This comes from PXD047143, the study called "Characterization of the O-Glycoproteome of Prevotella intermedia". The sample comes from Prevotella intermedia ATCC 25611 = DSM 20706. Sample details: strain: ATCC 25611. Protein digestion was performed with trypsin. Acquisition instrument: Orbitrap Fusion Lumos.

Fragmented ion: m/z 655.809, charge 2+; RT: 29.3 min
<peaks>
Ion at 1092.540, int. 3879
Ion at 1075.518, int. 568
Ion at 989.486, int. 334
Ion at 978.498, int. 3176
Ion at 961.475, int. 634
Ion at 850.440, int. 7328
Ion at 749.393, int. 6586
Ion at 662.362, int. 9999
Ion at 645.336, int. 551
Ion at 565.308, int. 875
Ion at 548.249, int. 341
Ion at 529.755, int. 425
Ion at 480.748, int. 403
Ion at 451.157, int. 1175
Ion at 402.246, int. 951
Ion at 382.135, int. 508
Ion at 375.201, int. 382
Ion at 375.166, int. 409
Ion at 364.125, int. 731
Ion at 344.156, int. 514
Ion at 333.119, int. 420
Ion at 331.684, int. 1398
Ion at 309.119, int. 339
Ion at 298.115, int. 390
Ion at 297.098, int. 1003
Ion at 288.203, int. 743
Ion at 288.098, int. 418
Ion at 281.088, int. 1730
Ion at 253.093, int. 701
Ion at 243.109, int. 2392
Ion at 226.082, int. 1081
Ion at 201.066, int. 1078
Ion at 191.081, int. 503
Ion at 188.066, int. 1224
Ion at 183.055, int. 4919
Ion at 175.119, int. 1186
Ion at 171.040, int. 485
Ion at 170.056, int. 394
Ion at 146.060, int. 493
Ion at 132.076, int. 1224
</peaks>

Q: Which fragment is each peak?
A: 175.119 = y1 +R, 288.203 = y2 +L, 402.246 = y3 +N, 565.308 = y4 +Y, 662.362 = y5 +P, 331.684 = y5++, 749.393 = y6 +S, 375.201 = y6++, 850.440 = y7 +T, 978.498 = y8 +Q, 1092.540 = y9 +N, 333.119 = b2 +W(+31.99)N, 645.336 = y5-NH3, 961.475 = y8-NH3, 480.748 = y8-H2O++, 1075.518 = y9-NH3, 191.081 = a1, 243.109 = int NQ, 344.156 = int NQT, 375.166 = int PYN

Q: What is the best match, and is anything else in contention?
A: W(+31.99)NQTSPYNLR
Confidence: 90%

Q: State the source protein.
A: Peptidase (CTM50_07805, A0A246EVP6), residues 144 to 153; number of other genes with the same peptide: 12.

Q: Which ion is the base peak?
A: You are looking at y5 at m/z 662.362, which corresponds to the last 5 residues (PYNLR), charge 1+.

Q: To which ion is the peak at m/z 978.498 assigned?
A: m/z 978.498 corresponds to y8, i.e. the last 8 residues (QTSPYNLR), charge 1+.

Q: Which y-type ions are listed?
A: y1, y2, y3, y4, y5, y6, y7, y8 and y9.